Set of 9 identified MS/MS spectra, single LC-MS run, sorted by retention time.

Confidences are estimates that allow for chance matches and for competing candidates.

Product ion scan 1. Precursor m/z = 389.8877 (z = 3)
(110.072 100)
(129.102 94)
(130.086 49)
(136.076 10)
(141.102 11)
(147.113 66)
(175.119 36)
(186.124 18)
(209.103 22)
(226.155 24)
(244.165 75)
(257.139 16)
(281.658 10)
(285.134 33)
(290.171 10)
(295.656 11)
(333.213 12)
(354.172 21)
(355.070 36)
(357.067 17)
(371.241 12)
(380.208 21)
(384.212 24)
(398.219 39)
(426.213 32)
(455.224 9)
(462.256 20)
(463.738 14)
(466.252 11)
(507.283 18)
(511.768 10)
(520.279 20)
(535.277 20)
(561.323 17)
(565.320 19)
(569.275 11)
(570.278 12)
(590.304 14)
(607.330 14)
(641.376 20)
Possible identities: {"KINNHVESVK": "99%"}
Annotation: 110.072 imm. H | 129.102 y1-18 | 130.086 y1-17 | 147.113 y1 | 295.656 b5-17^2+ | 333.213 y3 | 384.212 prec-17^3+ | 455.224 y8-17^2+ | 462.256 y4 | 463.738 y8^2+ | 511.768 y9-17^2+ | 520.279 y9^2+ | 561.323 y5 | 590.304 b5-17 | 607.330 b5

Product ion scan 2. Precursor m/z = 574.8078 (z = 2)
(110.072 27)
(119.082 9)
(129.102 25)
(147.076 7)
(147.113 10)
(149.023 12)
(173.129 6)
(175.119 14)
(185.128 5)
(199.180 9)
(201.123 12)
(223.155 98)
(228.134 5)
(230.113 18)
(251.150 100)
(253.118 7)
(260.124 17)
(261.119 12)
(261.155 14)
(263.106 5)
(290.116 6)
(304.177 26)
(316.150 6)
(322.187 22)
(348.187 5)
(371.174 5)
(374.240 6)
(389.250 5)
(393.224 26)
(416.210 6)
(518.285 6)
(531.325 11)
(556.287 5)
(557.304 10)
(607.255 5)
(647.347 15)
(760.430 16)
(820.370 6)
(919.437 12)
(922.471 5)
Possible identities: {"MGTVIGK[GG]GGSK": "90%"}
Annotation: 129.102 y1-18 | 147.113 y1 | 290.116 b3 | 348.187 y4 | 371.174 b4-18 | 647.347 y6 | 760.430 y7

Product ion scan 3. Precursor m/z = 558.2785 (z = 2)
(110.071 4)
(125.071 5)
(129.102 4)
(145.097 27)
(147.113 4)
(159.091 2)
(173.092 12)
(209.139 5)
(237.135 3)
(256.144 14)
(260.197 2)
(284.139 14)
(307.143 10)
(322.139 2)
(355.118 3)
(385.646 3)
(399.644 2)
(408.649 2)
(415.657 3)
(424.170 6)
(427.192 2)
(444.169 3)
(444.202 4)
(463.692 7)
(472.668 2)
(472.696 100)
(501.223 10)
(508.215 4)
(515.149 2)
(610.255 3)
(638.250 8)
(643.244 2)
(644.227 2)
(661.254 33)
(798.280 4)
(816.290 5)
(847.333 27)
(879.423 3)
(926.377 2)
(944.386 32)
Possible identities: {"HVASC[Carbamidomethyl]VSDLK": "90%"}
Annotation: 110.071 imm. H | 129.102 y1-18 | 147.113 y1 | 209.139 a2 | 237.135 b2 | 260.197 y2 | 879.423 y8

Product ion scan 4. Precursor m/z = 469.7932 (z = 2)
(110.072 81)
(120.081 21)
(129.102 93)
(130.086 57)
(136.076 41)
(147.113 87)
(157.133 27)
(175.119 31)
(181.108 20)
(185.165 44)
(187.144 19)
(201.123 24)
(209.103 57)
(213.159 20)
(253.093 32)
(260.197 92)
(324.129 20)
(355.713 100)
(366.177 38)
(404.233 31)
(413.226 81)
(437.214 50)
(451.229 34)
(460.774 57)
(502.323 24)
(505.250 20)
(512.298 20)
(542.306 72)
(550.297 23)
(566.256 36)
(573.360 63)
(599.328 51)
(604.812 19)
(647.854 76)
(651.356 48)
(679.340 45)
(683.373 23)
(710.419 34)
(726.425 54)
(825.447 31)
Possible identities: {"VLTIVHTR": "98%"}
Annotation: 110.072 imm. H | 175.119 y1 | 185.165 a2 | 213.159 b2 | 413.226 y3 | 512.298 y4 | 726.425 y6
Apparently also in the isolation window: IDHAIELK, 2+, precursor 469.77. Ions: 147.113 y1 | 260.197 y2 | 366.177 b3 | 437.214 b4 | 502.323 y4 | 550.297 b5 | 573.360 y5 | 679.340 b6 | 710.419 y6 | 825.447 y7

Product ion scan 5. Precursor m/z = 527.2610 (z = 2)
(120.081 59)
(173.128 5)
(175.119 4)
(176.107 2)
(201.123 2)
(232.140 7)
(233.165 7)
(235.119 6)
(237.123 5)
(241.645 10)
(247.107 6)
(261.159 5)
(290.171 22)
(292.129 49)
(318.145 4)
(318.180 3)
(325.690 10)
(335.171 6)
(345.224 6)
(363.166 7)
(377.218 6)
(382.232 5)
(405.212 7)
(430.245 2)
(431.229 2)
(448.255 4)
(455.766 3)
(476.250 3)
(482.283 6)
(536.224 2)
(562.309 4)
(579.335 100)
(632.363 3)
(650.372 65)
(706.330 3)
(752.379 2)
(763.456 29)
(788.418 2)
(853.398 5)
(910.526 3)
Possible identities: {"TVFGISC[Carbamidomethyl]NR": "98%"}
Annotation: 120.081 imm. F | 173.128 a2 | 175.119 y1 | 201.123 b2 | 377.218 a4 | 405.212 b4 | 536.224 y4 | 706.330 y6 | 853.398 y7
Apparently also in the isolation window: SGFIAPHIGR, 2+, precursor 527.79. Ions: 232.140 y2 | 292.129 b3 | 345.224 y3 | 476.250 b5 | 482.283 y4 | 579.335 y5 | 650.372 y6 | 763.456 y7 | 910.526 y8

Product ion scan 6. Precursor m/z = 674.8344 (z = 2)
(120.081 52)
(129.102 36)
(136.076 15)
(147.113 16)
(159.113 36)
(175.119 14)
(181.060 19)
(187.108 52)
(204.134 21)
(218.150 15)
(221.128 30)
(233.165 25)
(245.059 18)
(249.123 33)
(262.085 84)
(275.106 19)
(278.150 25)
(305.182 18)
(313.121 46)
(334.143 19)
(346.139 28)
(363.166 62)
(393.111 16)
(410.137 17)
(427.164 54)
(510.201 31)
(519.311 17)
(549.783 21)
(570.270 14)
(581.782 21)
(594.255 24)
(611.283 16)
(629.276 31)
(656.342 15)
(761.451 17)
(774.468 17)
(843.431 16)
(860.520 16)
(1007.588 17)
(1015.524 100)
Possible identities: {"SVM[Oxidation]PNMNLVEAK": "90%"}
Annotation: 129.102 y1-18 | 147.113 y1 | 159.113 a2 | 187.108 b2 | 218.150 y2 | 334.143 b3 | 549.783 y10-64^2+ | 570.270 int PNMNL | 581.782 y10^2+ | 1015.524 y9

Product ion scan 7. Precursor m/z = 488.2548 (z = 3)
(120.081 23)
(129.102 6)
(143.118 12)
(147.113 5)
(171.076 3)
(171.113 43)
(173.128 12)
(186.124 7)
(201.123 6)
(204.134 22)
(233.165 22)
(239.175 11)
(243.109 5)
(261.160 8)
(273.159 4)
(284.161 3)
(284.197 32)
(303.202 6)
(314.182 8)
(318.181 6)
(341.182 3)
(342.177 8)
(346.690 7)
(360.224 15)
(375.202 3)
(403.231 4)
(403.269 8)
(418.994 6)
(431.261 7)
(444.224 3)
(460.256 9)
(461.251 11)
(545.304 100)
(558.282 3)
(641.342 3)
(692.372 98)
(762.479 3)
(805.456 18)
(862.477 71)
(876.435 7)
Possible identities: {"TVFPGPHVFYNGK": "90%"}
Annotation: 120.081 imm. F | 129.102 y1-18 | 147.113 y1 | 173.128 a2 | 186.124 y2-18 | 201.123 b2 | 204.134 y2 | 318.181 y3 | 558.282 y10^2+

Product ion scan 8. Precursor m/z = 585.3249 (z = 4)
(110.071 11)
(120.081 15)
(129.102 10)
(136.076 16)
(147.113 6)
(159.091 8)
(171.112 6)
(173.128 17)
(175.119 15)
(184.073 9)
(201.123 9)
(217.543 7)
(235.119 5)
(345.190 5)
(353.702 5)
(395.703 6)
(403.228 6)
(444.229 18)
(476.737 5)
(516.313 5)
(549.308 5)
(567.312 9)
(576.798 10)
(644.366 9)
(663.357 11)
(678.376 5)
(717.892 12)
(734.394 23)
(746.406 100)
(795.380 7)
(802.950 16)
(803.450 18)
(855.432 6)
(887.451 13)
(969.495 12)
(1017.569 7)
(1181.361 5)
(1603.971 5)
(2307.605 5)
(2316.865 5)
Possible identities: {"IVHAQNAIGFNRPYIQLVER": "99%"}
Annotation: 110.071 imm. H | 120.081 imm. F | 136.076 imm. Y | 171.112 int IG | 175.119 y1 | 403.228 y3 | 516.313 y4 | 549.308 b5 | 644.366 y5 | 663.357 b6 | 717.892 y11^2+ | 734.394 b7 | 746.406 y12^2+ | 802.950 y13^2+ | 803.450 y13^2+ isotope | 1017.569 y8

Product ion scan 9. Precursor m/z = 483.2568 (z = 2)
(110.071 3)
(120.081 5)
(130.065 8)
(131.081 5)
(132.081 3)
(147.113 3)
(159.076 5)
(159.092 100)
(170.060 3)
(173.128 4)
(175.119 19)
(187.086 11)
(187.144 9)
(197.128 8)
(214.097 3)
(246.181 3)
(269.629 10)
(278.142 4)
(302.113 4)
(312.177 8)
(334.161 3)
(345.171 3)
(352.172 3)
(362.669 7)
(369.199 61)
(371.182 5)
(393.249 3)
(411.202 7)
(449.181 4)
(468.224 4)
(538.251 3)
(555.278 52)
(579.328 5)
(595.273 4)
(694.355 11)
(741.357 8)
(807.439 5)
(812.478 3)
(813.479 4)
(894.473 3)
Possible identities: {"ASIDWFVK": "99%"}
Annotation: 120.081 imm. F | 131.081 a2 | 147.113 y1 | 159.076 b2 | 159.092 imm. W | 246.181 y2 | 393.249 y3 | 449.181 int DWF | 579.328 y4 | 694.355 y5 | 807.439 y6 | 894.473 y7

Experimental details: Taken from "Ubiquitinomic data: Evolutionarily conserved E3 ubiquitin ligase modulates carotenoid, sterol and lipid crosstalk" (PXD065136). Organism(s): Phaffia rhodozyma. The sample: strain: CBS 6938; material: cells; time: 12 h culture; extract: K-ε-GG ubiquitin remnant peptide enrichment. Protease: trypsin. The fragmentation method was HCD, and the measurements were made on Q Exactive HF-X.